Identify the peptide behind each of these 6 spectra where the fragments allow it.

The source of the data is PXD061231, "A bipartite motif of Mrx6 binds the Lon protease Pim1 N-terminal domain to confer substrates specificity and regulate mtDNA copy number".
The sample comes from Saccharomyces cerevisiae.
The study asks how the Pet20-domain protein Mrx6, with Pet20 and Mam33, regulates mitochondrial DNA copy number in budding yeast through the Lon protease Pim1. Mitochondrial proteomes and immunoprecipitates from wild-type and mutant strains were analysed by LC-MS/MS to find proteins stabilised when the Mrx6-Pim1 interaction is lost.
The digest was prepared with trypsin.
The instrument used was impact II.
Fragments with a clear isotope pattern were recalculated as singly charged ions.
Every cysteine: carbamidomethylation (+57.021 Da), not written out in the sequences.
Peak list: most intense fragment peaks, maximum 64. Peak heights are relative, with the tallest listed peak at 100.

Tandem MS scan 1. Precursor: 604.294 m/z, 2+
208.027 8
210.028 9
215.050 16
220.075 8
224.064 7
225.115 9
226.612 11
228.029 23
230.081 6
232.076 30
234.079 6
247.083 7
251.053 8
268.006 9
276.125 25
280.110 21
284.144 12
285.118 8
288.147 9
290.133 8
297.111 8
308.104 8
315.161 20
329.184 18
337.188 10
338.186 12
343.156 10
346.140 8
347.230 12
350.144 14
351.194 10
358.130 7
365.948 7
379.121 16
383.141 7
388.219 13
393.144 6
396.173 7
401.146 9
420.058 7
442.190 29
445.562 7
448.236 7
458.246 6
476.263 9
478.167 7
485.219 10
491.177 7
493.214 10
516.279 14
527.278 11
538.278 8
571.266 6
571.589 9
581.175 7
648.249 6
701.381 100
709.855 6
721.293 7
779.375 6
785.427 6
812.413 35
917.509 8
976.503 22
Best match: ACFQPQESIK [90%]
Annotation:
- 347.230: y(3)
- 476.263: y(4)
- 701.381: y(6)
- 351.194: y(6)²⁺
- 976.503: y(8)
- 232.076: b(2)
- 812.413: y(7)-NH3
- 442.190: int PQES

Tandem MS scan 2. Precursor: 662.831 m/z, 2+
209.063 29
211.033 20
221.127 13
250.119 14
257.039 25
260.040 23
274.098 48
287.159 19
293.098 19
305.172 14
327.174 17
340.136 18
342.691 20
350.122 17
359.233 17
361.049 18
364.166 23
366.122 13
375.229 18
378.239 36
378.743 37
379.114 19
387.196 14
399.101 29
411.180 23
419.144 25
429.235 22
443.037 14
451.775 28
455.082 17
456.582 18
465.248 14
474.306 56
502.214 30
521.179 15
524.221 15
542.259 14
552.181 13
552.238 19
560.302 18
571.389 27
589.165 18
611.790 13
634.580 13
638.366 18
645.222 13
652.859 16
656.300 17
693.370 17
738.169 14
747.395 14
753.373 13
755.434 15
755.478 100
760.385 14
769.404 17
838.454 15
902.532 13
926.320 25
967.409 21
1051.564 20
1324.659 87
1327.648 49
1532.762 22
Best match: SGELDWYVSLR [90%]
Annotation:
- 375.229: y(3)
- 474.306: y(4)
- 1051.564: y(8)
- 274.098: b(3)
- 502.214: b(5)
- 1324.659: precursor

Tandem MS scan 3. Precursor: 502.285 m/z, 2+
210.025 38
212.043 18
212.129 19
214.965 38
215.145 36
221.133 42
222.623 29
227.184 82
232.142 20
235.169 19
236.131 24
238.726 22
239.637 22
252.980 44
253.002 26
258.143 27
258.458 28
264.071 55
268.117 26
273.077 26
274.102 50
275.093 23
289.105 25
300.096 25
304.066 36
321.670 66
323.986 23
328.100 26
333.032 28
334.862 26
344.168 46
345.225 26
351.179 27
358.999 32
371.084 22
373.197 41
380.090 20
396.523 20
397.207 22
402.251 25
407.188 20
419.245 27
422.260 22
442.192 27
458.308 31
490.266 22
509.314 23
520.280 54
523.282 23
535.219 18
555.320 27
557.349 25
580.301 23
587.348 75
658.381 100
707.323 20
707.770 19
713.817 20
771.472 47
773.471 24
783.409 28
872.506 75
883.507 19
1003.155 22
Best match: MTLAELLGR [99%]
Annotation:
- 232.142: y(2)
- 345.225: y(3)
- 458.308: y(4)
- 587.348: y(5)
- 658.381: y(6)
- 771.472: y(7)
- 872.506: y(8)

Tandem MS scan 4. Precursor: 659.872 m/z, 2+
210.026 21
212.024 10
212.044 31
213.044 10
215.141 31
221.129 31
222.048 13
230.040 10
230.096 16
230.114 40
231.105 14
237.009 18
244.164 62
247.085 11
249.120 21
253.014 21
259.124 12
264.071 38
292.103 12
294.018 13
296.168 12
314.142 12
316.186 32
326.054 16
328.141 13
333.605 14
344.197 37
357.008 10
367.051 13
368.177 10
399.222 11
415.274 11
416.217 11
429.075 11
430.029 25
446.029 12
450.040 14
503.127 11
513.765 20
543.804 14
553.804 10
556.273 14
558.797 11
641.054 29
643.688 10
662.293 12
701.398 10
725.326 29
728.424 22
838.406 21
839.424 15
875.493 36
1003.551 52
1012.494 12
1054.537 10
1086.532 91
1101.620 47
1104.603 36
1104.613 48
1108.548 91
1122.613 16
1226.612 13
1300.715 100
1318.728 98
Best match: TLTQFNSIGLPK [90%]
Annotation:
- 244.164: y(2)
- 728.424: y(7)
- 875.493: y(8)
- 1003.551: y(9)
- 1104.603: y(10)
- 215.141: b(2)
- 316.186: b(3)
- 543.804: y(10)-H2O²⁺
- 1318.728: precursor

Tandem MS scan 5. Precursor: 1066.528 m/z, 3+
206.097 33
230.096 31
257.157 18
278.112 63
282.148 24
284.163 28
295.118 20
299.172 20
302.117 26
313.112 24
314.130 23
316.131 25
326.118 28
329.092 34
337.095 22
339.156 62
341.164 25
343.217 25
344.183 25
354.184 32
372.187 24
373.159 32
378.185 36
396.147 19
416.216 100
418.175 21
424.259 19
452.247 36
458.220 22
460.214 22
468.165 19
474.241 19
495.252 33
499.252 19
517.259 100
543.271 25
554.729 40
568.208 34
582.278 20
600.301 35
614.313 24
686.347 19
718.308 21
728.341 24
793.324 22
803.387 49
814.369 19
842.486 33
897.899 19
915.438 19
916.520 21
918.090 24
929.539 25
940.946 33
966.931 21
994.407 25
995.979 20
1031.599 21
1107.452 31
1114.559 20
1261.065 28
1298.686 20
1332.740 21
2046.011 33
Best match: NYDGDVQSDIVAQGFGSLGLMTSILVTPDGK [60%]
Annotation:
- 416.216: y(4)
- 517.259: y(5)
- 842.486: y(8)
- 929.539: y(9)
- 278.112: b(2)
- 1107.452: b(10)
- 499.252: y(5)-H2O

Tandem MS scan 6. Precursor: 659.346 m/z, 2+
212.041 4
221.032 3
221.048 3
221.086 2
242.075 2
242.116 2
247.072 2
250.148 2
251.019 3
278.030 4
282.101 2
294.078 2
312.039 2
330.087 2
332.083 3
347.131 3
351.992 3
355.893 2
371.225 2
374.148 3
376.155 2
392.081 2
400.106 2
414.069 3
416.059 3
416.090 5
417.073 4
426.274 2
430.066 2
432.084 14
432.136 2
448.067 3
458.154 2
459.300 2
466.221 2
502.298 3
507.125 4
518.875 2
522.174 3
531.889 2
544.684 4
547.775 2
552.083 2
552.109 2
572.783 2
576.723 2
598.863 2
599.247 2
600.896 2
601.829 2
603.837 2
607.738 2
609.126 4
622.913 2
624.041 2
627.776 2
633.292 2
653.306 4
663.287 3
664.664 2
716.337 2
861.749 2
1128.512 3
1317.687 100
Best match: KELMNAELQNK [60%]
Annotation:
- 502.298: y(4)
- 371.225: b(3)
- 1317.687: precursor